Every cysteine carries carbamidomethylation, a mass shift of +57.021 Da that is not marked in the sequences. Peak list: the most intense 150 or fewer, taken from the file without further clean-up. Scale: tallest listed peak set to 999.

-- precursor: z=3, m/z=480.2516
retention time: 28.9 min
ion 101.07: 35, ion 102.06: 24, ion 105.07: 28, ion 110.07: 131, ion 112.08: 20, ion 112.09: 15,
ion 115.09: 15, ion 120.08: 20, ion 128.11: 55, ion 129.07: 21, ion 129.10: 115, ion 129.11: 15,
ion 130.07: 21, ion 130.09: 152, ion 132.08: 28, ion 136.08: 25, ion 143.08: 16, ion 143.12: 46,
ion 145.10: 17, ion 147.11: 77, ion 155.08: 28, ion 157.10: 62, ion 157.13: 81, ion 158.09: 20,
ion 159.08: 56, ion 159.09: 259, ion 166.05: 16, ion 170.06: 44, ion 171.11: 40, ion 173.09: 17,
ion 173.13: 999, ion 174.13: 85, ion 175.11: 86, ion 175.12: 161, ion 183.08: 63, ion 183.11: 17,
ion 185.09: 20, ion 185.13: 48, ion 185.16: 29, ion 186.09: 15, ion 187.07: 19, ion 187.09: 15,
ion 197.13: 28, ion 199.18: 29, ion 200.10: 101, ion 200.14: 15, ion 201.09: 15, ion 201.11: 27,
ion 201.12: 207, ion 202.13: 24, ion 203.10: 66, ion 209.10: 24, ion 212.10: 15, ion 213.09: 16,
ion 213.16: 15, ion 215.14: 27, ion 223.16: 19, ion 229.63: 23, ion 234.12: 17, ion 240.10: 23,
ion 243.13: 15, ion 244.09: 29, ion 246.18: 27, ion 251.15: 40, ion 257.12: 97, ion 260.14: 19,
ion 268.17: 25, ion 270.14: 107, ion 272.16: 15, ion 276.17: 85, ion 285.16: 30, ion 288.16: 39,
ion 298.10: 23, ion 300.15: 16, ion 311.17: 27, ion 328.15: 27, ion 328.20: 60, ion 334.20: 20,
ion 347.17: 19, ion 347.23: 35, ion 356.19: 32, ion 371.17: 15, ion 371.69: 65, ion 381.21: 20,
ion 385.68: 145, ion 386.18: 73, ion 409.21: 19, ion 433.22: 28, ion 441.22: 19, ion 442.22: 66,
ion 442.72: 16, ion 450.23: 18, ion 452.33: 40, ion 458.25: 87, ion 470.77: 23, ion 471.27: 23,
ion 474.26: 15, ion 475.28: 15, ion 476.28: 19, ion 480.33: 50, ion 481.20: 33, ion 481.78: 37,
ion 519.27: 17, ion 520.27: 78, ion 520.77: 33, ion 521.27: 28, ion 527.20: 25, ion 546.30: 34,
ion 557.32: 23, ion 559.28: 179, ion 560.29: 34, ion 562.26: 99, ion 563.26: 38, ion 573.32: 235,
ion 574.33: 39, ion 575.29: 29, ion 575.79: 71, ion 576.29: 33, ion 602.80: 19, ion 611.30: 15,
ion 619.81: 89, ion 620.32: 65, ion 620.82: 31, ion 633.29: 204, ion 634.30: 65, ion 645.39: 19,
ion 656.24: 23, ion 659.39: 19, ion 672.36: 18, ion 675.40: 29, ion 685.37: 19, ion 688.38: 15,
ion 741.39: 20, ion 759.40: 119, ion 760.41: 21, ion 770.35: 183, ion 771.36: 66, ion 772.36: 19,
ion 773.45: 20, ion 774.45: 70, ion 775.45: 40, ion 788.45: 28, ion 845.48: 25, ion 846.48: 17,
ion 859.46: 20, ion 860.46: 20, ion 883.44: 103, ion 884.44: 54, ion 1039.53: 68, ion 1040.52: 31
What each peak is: 175.12 (y1), 347.17 (y3), 562.26 (y5), 633.29 (y6), 770.35 (y7), 385.68 (y7++), 883.44 (y8), 442.22 (y8++), 1039.53 (y10), 520.27 (y10++), 619.81 (y12++), 201.12 (b2), 272.16 (b3), 158.09 (y1-NH3), 433.22 (y8-H2O++), 575.79 (y11-NH3++), 611.30 (y12-NH3++), 183.11 (b2-H2O), 788.45 (b8-H2O), 173.13 (a2), 129.10 (GV-CO internal), 157.10 (GV internal), 157.13 (IA-CO internal), 159.08 (AS internal), 185.13 (IA internal), 185.16 (VL-CO internal), 186.09 (QG internal), 200.10 (AQ internal), 209.10 (HA internal), 213.16 (VL internal), 223.16 (LH-CO internal), 251.15 (LH internal), 257.12 (AQG internal), 285.16 (QGV internal), 356.19 (AQGV internal), 101.07 (imm(Q)), 110.07 (imm(H)), 112.09 (imm(R-NH3)), 174.13 (a2 13C), 201.11 (AQ internal 13C), 202.13 (b2 13C), 386.18 (y7++ 13C), 442.72 (y8++ 13C), 520.77 (y10++ 13C), 521.27 (y10++ 13C2), 563.26 (y5 13C), 576.29 (y11-NH3++ 13C), 620.32 (y12++ 13C), 620.82 (y12++ 13C2), 634.30 (y6 13C), 771.36 (y7 13C), 772.36 (y7 13C2), 884.44 (y8 13C)
Likeliest peptide: SIAQGVLHASQGDR - 0.99
PTMs: none; Formula: C59H99N21O21; Monoisotopic mass: 1437.7324 Da; Error: +0.4 ppm; Explained intensity: 53%; Cleavages seen: 9 of 13; Taxon: Chlamydomonas reinhardtii; Precursor neutral mass: 1437.733 Da
Likely also present: HCSAAETQVPWR (3+, m/z 481.23): 298.10 (b2), 458.25 (y3), 527.20 (b5), 557.32 (y4), 656.24 (b6), 685.37 (y5)

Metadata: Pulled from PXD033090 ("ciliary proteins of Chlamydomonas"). Organism of origin: Chlamydomonas reinhardtii. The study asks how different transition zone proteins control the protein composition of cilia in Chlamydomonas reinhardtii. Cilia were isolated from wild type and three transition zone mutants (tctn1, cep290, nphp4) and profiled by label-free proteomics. The sample: strain: 21gr (CC-1690, mt+); genotype: wild type; material: cilia. Protease for the digest: trypsin. Peptides were fragmented with HCD and the spectra were recorded on Q Exactive HF.